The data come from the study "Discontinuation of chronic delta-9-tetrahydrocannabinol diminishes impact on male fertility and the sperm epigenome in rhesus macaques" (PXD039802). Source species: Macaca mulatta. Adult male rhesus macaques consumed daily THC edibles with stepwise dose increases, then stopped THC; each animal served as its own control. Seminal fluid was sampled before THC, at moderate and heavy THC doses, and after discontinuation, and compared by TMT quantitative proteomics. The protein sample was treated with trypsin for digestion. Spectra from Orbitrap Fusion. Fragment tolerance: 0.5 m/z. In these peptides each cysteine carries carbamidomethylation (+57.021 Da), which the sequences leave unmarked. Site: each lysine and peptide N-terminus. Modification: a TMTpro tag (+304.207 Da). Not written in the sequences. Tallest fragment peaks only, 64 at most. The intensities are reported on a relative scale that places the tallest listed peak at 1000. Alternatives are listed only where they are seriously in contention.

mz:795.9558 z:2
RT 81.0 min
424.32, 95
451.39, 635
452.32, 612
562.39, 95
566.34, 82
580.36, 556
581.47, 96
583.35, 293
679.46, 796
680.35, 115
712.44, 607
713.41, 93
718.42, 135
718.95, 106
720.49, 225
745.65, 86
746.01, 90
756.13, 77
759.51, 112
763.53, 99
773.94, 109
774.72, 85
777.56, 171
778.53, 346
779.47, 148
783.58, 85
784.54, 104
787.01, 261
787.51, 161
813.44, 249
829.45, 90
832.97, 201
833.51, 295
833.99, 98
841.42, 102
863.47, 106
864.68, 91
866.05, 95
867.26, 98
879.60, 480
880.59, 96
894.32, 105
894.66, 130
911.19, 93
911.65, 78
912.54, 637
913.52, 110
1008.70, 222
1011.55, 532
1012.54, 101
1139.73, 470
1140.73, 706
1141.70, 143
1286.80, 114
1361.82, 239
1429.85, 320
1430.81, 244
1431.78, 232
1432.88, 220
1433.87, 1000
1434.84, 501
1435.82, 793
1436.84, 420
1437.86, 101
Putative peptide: FMETVVEK
Probability: 99%
PTMs: only the fixed ones | Calculated mass: 1589.8984 Da | Backbone bonds with an ion: 7 of 7 | Protein's organism: Macaca mulatta | Order not shown by the fragments: none
Fragment assignments:
y1 +K: 451.39
y2 +E: 580.36
y3 +V: 679.46
y4 +V: 778.53
y5 +T: 879.60
y6 +E: 1008.70
y7 +M: 1139.73
b2 +FM: 583.35
b3 +E: 712.44
b4 +T: 813.44
b5 +V: 912.54
b6 +V: 1011.55
b7 +E: 1140.73
y2-H2O: 562.39
a1: 424.32
precursor-H2O^2+: 787.01
y2 iso1: 581.47
y3 iso1: 680.35
b3 iso1: 713.41
y4 iso1: 779.47
y5 iso1: 880.59
b5 iso1: 913.52
b6 iso1: 1012.54
b7 iso1: 1141.70